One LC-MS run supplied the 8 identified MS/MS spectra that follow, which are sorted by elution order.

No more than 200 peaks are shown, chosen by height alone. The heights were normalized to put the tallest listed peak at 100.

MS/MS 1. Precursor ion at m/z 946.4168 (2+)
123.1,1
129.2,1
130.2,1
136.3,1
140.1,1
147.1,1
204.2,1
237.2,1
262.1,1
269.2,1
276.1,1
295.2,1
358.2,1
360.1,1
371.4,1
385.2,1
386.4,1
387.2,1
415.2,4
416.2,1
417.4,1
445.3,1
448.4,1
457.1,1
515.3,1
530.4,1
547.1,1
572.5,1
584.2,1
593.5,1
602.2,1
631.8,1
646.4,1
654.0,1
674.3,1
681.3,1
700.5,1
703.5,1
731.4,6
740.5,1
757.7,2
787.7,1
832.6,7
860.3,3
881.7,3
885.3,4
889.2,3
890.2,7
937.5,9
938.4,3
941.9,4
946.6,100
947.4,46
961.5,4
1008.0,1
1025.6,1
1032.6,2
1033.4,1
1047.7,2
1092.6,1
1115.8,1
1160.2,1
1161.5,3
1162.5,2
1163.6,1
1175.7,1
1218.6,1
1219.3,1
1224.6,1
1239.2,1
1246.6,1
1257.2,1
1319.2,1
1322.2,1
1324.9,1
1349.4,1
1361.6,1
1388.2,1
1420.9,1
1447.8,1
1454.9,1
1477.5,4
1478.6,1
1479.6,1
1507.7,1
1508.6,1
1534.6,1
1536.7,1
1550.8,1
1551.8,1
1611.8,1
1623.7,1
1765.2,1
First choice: LRDSASSAEDGEGSDGPGGK - very high
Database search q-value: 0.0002
Protein: Sterile alpha motif domain-containing protein 14 (Samd14, Q8K070)
Fragment assignments:
mz,ion
147.1,y1
204.2,y2
358.2,y4
385.2,b3
415.2,y5
416.2,y5 M+1
515.3,a5
530.4,y6
631.8,y14^2
674.3,y8
860.3,y10
890.2,y19^2
937.5,precursor-H2O^2
1032.6,b10
1033.4,b10 M+1
1218.6,b12
1349.4,y15
1477.5,b15
1478.6,b15 M+1
1507.7,y17
1508.6,y17 M+1
1534.6,b16

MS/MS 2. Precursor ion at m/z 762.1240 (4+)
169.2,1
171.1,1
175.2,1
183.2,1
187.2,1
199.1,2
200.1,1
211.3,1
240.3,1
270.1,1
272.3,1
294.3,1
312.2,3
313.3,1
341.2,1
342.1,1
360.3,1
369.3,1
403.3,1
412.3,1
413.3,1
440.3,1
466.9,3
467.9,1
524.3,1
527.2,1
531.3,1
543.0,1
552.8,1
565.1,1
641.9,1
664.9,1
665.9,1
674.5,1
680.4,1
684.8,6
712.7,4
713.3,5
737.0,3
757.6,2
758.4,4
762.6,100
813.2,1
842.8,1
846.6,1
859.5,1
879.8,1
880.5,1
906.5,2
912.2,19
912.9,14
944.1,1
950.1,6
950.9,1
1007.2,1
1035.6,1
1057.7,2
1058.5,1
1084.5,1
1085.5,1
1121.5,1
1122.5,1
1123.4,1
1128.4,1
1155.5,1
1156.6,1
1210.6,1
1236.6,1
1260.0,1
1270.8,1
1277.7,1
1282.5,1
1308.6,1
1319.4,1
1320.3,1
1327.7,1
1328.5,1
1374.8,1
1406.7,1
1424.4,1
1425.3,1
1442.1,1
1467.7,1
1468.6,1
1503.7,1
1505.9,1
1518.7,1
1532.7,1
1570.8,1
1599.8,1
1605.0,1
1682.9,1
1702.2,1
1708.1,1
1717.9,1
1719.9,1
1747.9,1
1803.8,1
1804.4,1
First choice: TPLPTVNERDTENHISHGDGRQEVTSR - high
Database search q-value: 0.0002
Protein: MAP/microtubule affinity-regulating kinase 3 (Mark3, Q03141)
Fragment assignments:
mz,ion
171.1,a2
199.1,b2
312.2,b3
466.9,y8^2
565.1,y15^3
641.9,y17^3
664.9,y12^2
713.3,y13-NH3^2
757.6,precursor-H2O^4
859.5,b15^2
879.8,y23^3
912.2,y24^3
950.1,y25^3
1057.7,b19^2

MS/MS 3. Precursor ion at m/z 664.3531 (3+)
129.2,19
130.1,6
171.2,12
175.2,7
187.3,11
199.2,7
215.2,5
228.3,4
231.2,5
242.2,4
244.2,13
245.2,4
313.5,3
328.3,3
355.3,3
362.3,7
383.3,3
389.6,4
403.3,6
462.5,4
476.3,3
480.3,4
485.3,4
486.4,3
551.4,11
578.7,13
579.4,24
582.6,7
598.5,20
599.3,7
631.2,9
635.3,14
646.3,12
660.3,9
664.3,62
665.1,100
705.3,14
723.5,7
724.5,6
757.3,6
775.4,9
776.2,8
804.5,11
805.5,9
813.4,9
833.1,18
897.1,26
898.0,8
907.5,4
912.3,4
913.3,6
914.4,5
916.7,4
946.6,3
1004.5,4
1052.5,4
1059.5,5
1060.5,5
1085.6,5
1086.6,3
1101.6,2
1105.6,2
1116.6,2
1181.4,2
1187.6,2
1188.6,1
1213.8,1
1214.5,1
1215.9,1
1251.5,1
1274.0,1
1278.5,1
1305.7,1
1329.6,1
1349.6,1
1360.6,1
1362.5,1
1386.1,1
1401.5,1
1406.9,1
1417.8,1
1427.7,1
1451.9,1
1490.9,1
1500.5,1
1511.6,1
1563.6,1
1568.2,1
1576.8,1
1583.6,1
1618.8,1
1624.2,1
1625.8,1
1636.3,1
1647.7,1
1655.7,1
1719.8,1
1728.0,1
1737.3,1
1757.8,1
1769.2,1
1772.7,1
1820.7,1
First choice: VVKDLSAEELEAFQKER - very high
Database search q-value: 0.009
Protein: Large ribosomal subunit protein uL11m (Mrpl11, Q9CQF0)
Fragment assignments:
mz,ion
171.2,a2
175.2,y1
199.2,b2
389.6,y6^2
598.5,b11-H2O^2 or y15^3
775.4,y13^2
833.1,y14^2
897.1,y15^2
907.5,y7
946.6,y16^2
1213.8,b11
1278.5,y10
1349.6,y11

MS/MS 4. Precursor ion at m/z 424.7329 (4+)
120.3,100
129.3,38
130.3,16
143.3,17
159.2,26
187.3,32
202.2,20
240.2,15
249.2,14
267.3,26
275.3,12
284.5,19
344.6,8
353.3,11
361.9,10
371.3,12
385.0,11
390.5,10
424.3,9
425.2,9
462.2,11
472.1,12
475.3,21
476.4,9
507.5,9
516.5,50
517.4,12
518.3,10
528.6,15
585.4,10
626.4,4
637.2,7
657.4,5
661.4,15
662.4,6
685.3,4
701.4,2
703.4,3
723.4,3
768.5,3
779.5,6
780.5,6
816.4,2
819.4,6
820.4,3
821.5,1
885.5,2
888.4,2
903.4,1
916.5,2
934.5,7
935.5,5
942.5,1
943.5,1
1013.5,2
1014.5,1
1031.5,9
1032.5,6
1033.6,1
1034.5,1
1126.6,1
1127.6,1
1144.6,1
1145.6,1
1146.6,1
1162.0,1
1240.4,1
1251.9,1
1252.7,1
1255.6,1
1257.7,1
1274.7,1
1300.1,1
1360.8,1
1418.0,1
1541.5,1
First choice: FFEKLPDGTWSLKK - very high
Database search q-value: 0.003
Protein: Dual specificity tyrosine-phosphorylation-regulated kinase 1A (Dyrk1a, Q61214)
Fragment assignments:
mz,ion
120.3,immonium F
129.3,y1-H2O
159.2,immonium W
267.3,a2
275.3,y2
344.6,y9^3
371.3,y3-NH3
475.3,y4
476.4,y4 M+1
507.5,y9-H2O^2
516.5,y9^2
637.2,y11^2
661.4,y5
662.4,y5 M+1
701.4,y12^2
819.4,y7
820.4,y7 M+1
1013.5,y9-H2O
1014.5,y9-H2O M+1
1031.5,y9
1032.5,y9 M+1
1144.6,y10
1145.6,y10 M+1

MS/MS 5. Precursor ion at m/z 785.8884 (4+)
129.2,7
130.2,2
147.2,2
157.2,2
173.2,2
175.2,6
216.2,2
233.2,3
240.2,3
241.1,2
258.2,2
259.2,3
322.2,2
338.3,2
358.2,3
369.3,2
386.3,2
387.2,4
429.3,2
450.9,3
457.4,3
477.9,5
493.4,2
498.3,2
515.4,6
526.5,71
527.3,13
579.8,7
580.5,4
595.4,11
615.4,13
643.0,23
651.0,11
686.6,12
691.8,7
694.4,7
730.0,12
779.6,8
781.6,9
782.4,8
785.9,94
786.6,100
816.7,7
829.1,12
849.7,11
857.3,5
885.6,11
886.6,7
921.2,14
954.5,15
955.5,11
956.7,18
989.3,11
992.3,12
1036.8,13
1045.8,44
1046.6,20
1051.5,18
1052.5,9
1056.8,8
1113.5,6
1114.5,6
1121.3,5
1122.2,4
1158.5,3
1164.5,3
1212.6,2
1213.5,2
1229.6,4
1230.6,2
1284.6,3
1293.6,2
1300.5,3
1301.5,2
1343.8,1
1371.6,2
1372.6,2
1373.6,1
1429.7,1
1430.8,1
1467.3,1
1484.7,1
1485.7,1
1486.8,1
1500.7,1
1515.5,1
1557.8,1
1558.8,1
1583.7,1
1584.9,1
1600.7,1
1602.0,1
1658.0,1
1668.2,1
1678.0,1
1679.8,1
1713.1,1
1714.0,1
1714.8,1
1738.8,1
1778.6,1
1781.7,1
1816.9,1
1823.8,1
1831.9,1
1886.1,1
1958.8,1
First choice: KEEQQQEEEAAALVQHKLPPYVSSMDR - very high
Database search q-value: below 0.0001
Protein: WD repeat-containing protein 91 (Wdr91, Q7TMQ7)
Fragment assignments:
mz,ion
157.2,y1-H2O
175.2,y1
240.2,b2-H2O
258.2,b2
322.2,b5^2
369.3,b3-H2O
386.3,b6^2
387.2,b3
429.3,y7^2
450.9,b7^2
477.9,y8^2
498.3,b4-NH3
526.5,y9^2
579.8,b9^2
595.4,y5
615.4,b10^2
643.0,b5
651.0,b11^2
686.6,b12^2
694.4,y6
730.0,b19^3
779.6,y13^2
781.6,precursor-H2O^4
816.7,b21^3
829.1,y14^2
849.7,b22^3
857.3,y7
885.6,y15^2
921.2,y16^2
954.5,y8
955.5,y8 M+1
956.7,y17^2
989.3,b17^2
992.3,y18^2
1036.8,b18-H2O^2
1045.8,b18^2
1051.5,y9
1052.5,y9 M+1
1056.8,y19^2
1121.3,y20^2
1158.5,b9
1164.5,y10
1212.6,b10-NH3
1229.6,b10
1230.6,b10 M+1
1300.5,b11
1301.5,b11 M+1
1371.6,b12
1372.6,b12 M+1
1484.7,b13
1557.8,y13
1558.8,y13 M+1

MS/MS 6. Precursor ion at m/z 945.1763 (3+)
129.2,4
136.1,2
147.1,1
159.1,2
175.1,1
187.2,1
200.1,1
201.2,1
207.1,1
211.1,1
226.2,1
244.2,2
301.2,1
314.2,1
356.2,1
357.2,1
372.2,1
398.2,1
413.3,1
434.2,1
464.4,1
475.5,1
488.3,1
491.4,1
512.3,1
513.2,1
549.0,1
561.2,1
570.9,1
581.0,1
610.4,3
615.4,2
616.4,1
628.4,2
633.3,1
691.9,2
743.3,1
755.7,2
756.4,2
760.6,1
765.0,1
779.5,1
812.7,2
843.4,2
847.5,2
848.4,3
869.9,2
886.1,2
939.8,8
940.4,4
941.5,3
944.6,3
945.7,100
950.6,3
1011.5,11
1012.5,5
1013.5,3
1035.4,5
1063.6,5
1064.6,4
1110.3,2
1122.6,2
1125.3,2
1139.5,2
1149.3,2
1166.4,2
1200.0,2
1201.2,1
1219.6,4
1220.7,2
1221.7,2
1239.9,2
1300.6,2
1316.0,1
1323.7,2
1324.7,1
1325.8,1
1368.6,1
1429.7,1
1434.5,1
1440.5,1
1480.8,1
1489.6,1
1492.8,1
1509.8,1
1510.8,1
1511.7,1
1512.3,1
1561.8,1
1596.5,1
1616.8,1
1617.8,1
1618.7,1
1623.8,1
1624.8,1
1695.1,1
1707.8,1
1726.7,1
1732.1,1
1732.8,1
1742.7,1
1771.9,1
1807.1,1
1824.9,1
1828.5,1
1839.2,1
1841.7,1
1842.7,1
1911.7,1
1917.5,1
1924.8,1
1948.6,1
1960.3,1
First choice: GQLGRPILDIPYWNAKPAPMPNIGSK - very high
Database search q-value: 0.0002
Protein: E3 ubiquitin-protein ligase MYCBP2 (Mycbp2, Q7TPH6)
Fragment assignments:
mz,ion
129.2,y1-H2O
136.1,immonium Y
147.1,y1
159.1,immonium W
356.2,b4
512.3,b5
581.0,b11^2
615.4,y6
755.7,b13^2
812.7,b14^2
843.4,y8
886.1,y16^2
950.6,b9
1011.5,y10
1012.5,y10 M+1
1063.6,b10
1064.6,b10 M+1
1110.3,b20^2
1122.6,y11-NH3
1139.5,y11
1239.9,y22^2
1300.6,b24^2
1323.7,b12
1509.8,b13
1510.8,y14
1511.7,y14 M+1
1623.8,b14
1624.8,b14 M+1
1695.1,b15

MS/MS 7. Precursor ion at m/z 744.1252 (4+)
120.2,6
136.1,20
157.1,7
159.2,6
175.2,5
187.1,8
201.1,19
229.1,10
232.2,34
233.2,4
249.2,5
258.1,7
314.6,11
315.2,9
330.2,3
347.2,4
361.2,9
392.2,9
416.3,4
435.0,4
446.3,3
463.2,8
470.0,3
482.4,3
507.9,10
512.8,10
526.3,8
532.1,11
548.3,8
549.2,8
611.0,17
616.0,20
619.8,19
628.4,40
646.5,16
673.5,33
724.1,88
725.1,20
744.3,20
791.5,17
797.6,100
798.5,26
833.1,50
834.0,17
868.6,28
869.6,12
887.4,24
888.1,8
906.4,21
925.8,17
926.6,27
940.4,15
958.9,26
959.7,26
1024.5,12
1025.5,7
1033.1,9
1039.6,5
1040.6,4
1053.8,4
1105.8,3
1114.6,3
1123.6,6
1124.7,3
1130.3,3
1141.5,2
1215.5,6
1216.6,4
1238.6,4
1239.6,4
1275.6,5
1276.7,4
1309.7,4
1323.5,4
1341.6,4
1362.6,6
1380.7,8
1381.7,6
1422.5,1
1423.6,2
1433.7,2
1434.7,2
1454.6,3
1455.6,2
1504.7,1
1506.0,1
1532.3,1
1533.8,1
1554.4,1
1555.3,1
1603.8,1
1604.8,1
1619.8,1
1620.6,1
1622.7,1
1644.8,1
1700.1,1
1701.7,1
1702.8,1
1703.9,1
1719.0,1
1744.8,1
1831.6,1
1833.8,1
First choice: VGTGPVRLEDVDAAFTDTDCVVRLPDGR - very high
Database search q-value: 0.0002
Protein: Ubiquitin carboxyl-terminal hydrolase 19 (Usp19, Q3UJD6)
Fragment assignments:
mz,ion
120.2,immonium F
175.2,y1
232.2,y2
258.1,b3
315.2,b4
330.2,y3-NH3
347.2,y3
507.9,y9^2
512.8,b10^2
532.1,y14^3
616.0,y11^2
619.8,b12^2
646.5,b13-H2O^2
673.5,y12^2
724.1,y13^2
797.6,y14^2
833.1,y15^2
868.6,y16^2
887.4,y24^3
906.4,y25^3
925.8,y17^2
958.9,y27^3
1024.5,b10
1025.5,b10 M+1
1033.1,y19^2
1123.6,b11
1124.7,b11 M+1
1238.6,b12
1239.6,b12 M+1
1309.7,b13
1380.7,b14
1381.7,b14 M+1

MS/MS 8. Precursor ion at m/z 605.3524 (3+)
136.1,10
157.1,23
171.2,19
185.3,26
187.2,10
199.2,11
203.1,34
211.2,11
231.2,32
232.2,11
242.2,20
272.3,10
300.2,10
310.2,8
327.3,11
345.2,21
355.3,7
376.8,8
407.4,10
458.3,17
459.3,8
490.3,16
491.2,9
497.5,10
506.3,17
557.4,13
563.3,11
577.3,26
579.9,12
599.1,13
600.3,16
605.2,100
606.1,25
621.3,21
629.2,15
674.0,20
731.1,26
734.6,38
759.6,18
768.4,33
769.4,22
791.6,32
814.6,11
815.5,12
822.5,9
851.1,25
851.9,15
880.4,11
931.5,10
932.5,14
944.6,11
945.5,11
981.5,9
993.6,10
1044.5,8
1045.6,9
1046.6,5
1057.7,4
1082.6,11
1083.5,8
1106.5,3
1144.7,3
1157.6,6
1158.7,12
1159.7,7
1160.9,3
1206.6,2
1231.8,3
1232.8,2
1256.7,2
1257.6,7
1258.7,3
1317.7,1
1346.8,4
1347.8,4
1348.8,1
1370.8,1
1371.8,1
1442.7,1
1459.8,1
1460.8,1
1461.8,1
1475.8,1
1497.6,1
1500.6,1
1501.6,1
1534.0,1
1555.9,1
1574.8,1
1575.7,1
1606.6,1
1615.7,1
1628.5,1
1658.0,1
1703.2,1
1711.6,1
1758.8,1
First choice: LGALLDSSIAIAEVWKK - very high
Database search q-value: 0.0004
Fragment assignments:
mz,ion
171.2,b2
231.2,y3^2
242.2,b3
327.3,a4
345.2,y5^2
355.3,b4
563.3,b12^2
674.0,y12^2
822.5,y15^2
851.1,y16^2
944.6,y8
1057.7,y9
1144.7,y10
1231.8,y11
1232.8,y11 M+1
1346.8,y12
1459.8,y13

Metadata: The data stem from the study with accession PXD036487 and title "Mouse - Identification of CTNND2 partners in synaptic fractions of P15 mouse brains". Species: Mus musculus. Brain subcellular fractionation gave CHAPS-solubilised synaptic membranes; co-IP used anti-CTNND2 or IgG cross-linked to protein G magnetic beads; on-bead trypsin/LysC digestion; C18 StageTip desalting; LC-MS/MS on an Orbitrap Fusion. Recorded for this sample: strain: Swiss; material: brain synaptic membrane fraction; time: postnatal day 15. Proteins were digested with trypsin. MS instrument: Orbitrap Fusion | fragmentation: HCD. Low-resolution MS/MS; allow 0.5 m/z on fragment masses.